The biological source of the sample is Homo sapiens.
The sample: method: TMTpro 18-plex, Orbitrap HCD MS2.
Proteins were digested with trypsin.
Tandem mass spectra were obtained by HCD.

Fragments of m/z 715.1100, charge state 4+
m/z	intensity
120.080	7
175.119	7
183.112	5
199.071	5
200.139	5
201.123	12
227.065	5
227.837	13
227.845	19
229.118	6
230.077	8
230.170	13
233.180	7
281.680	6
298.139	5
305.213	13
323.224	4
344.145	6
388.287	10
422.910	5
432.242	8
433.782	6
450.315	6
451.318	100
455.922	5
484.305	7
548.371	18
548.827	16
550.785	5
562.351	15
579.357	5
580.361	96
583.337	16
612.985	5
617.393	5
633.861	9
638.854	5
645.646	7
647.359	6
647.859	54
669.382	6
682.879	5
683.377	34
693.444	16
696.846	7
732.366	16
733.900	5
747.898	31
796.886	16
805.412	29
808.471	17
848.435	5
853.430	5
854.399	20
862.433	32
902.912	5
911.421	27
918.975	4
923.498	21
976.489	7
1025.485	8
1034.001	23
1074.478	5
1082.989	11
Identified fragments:
201.123: internal-LD-CO
229.118: internal-LD
230.077: internal-DN
281.680: y2-H2O++
305.213: cleaved tag
344.145: internal-LDD
433.782: b2++
451.318: y1
484.305: b3++
548.827: b4++
562.351: y2-H2O
580.361: y2
583.337: b5-H3PO4++
647.859: b6-H3PO4++
683.377: b7-H3PO4++
693.444: y3
696.846: b6++
732.366: b7++
747.898: b8-H3PO4++
796.886: b8++
805.412: b9-H3PO4++
808.471: y4
854.399: b9++
862.433: b10-H3PO4++
902.912: b10-NH3++
911.421: b10++
918.975: b11-H3PO4++
923.498: y5
976.489: b12-H3PO4++
1025.485: b12++
1034.001: b13-H3PO4++
1074.478: b13-NH3++
1082.989: b13++
Sequence: (tmtpro)-K(tmtpro)ETES(ph)EAEDNLDDLEK(tmtpro), probability 99%
Formula: C99[13C]21H197N22[15N]6O48P; Calculated mass: 2856.4099 Da; Error: +0.3 ppm; Source protein: Serine/arginine repetitive matrix protein 1 (SRRM1, Q8IYB3); Residues: 870-885